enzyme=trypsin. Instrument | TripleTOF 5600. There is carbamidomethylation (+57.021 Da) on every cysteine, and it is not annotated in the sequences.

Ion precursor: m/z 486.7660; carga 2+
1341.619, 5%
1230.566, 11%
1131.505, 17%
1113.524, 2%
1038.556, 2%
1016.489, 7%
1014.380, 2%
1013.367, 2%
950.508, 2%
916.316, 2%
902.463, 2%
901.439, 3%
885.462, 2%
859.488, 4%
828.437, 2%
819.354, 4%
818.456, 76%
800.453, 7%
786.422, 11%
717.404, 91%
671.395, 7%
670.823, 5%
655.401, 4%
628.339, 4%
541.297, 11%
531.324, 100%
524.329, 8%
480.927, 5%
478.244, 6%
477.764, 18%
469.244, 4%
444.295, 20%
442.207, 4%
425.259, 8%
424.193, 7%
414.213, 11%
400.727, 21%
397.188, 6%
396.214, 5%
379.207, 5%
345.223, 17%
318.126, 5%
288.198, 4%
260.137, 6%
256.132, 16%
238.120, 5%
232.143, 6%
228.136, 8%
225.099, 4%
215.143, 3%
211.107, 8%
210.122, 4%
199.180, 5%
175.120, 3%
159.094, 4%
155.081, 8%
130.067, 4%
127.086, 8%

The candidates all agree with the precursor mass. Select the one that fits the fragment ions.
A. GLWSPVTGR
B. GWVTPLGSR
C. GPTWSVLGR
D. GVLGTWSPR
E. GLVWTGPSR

Which one? C, GPTWSVLGR.

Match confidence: almost certain
Peak assignments: a2 = 127.086 | b2 = 155.081 | immonium W = 159.094 | y1 = 175.120 | a3 = 228.136 | y2 = 232.143 | b3-H2O = 238.120 | b3 = 256.132 | y3 = 345.223 | y7-H2O²⁺ = 400.727 | a4 = 414.213 | b4-H2O = 424.193 | b4 = 442.207 | y4 = 444.295 | precursor-H2O²⁺ = 477.764 | precursor-NH3²⁺ = 478.244 | y5 = 531.324 | y6 = 717.404 | y7-H2O = 800.453 | y7 = 818.456